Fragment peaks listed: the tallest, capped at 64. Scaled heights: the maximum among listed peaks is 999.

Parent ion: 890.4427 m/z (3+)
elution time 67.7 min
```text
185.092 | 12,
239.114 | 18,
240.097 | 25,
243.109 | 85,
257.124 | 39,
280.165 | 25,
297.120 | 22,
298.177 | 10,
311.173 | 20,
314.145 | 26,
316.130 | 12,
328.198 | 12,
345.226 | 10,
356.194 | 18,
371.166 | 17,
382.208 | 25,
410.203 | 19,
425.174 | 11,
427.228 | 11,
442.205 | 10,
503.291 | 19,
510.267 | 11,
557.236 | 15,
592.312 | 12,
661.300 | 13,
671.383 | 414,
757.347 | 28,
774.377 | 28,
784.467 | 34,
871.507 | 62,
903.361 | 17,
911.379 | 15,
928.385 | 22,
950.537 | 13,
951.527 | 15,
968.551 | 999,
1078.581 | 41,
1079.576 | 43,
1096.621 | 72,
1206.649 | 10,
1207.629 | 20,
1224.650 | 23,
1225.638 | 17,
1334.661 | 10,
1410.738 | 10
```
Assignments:
345.23,y3 +AVR
503.29,y5 +SA
671.38,y7 +PA
784.47,y8 +L
871.51,y9 +S
968.55,y10 +P
1096.62,y11 +Q
1224.65,y12 +Q
243.11,b3 +GNA
356.19,b4 +L
427.23,b5 +A
661.30,b7 +M[+15.9949]S
774.38,b8 +I
328.20,y3-NH3
950.54,y10-H2O
951.53,y10-NH3
1078.58,y11-H2O
1079.58,y11-NH3
1206.65,y12-H2O
1207.63,y12-NH3
410.20,b5-NH3
510.27,b6-CH4SO
557.24,b6-NH3
757.35,b8-NH3
185.09,int. PS
257.12,int. QQ
280.17,int. PSL-H2O
298.18,int. PSL
314.15,int. GQQ
316.13,int. WE
442.21,int. GQQQ
Rank 1: GNALAM[+15.9949]SIGNWEGQQQPSLPASAAVR, probability 99%
Modified residues: oxidation on M6
Elemental formula: C113H181N35O38S
Error: +1.3 ppm
Explained intensity: 90%
Organism: Sordaria macrospora
Measured neutral mass: 2668.306 Da
Residues the ladder does not order: G1-A3, M6-S7, G9-Q14, P20-A21, S22-A23, A24-R26

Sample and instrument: The sample comes from Sordaria macrospora. Sample details: strain: R19027 (wild type); genotype: wild type; genome: PRJNA391581; material: mycelium; time: 7 days; medium: BMM liquid medium; method: trypsin digestion, pH 8. The protease here was trypsin.